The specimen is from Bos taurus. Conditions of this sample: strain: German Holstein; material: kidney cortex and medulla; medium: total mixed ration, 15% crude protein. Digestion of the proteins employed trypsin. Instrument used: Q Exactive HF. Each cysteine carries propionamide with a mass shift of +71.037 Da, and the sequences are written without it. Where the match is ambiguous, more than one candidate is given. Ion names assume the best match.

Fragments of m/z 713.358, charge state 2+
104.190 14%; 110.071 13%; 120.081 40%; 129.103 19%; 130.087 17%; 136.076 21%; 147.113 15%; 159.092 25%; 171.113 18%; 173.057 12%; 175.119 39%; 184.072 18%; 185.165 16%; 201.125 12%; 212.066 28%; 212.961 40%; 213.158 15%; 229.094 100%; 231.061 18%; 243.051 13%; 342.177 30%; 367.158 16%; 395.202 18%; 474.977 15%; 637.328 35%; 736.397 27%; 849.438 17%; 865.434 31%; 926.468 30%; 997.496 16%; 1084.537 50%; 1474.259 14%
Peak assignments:
y1 147.113
y8 926.468
y9 997.496
y10 1084.537
b2 229.094
b3 342.177
y1-H2O 129.103
y1-NH3 130.087
b2-NH3 212.066
internal LS 201.125
immonium F 120.081
Plausible peptides: {"NNLSASMFDLSVK": 0.90}
Matched intensity: 45%; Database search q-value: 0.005; Order taken from the database: S6-V12